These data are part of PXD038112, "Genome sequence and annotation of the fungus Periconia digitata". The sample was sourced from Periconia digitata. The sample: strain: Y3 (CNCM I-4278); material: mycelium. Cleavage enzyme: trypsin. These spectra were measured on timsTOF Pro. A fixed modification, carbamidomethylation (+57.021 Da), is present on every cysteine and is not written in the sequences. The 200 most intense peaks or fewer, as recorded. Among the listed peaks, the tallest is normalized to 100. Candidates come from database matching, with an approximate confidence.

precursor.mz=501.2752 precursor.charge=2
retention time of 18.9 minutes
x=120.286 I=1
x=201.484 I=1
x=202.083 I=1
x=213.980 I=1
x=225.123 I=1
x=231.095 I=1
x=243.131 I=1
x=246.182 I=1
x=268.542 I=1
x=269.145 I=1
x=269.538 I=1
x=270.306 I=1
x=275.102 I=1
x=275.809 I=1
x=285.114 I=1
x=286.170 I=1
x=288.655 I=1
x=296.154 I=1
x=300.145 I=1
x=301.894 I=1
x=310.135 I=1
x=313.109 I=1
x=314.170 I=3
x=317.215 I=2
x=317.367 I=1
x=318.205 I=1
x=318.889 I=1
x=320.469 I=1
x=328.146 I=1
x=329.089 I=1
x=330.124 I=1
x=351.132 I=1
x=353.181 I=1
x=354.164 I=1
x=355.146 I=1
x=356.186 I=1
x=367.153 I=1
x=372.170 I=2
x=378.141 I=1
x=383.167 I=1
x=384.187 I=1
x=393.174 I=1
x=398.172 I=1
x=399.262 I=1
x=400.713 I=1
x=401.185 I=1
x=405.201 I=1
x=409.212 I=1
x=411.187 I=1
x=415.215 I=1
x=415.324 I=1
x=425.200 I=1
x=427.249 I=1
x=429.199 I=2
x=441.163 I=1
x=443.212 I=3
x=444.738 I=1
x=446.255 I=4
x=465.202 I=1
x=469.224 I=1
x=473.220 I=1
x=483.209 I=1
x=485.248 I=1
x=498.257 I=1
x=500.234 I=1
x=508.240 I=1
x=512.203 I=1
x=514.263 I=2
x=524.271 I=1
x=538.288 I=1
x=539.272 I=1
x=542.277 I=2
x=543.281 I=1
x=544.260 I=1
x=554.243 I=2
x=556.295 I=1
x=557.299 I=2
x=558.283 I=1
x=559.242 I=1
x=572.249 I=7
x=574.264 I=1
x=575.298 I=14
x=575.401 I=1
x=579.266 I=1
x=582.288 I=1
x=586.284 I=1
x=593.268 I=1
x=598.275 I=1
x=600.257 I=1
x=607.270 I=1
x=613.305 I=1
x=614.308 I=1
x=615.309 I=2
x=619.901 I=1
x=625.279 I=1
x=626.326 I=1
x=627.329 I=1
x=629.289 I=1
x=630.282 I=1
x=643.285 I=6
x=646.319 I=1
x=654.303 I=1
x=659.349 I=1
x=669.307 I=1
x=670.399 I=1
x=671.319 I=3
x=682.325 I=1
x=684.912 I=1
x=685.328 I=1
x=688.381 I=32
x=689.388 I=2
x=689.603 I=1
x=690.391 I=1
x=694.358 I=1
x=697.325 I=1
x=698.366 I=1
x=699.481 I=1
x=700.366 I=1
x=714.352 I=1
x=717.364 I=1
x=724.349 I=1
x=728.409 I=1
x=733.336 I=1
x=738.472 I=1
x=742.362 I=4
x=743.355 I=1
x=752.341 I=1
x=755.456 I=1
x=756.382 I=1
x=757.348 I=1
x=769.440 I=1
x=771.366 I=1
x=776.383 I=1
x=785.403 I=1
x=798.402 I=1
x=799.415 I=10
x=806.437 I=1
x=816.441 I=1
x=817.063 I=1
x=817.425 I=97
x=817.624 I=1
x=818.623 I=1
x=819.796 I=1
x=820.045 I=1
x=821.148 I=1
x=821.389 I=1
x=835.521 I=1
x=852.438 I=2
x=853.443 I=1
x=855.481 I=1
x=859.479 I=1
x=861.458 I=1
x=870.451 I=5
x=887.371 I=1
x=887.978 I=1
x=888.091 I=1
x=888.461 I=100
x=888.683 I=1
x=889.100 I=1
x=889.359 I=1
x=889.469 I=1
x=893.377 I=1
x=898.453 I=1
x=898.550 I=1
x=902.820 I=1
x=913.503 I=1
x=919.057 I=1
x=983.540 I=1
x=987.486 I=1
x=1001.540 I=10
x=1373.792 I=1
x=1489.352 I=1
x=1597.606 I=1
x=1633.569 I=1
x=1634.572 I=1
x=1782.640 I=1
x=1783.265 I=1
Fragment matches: y2 +VK = 246.182 | y3 +A = 317.215 | y4 +E = 446.255 | y5 +E = 575.298 | y6 +L = 688.381 | y7 +E = 817.425 | y7++ = 409.212 | y8 +A = 888.461 | y8++ = 444.738 | b3 +IAE = 314.170 | b4 +L = 427.249 | b5 +E = 556.295 | b6 +E = 685.328 | b7 +A = 756.382 | y7-H2O = 799.415 | y8-H2O = 870.451 | b3-H2O = 296.154 | b5-H2O = 538.288 | a3 = 286.170 | parent = 1001.540 | EL-H2O internal = 225.123 | EL internal = 243.131 | EEA internal = 330.124 | AELE internal = 443.212 | y6 13C = 689.388 | y6 13C2 = 690.391
Assignment: IAELEEAVK
Match probability: 0.99
Competing matches: none in contention
Modifications: none
Monoisotopic mass: 1000.5441 Da
Precursor error: -8.2 ppm
Cleavages seen: 7 of 8
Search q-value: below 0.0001
Organism: Periconia digitata
Observed mass: 1000.536 Da
Order taken from the database: V8-K9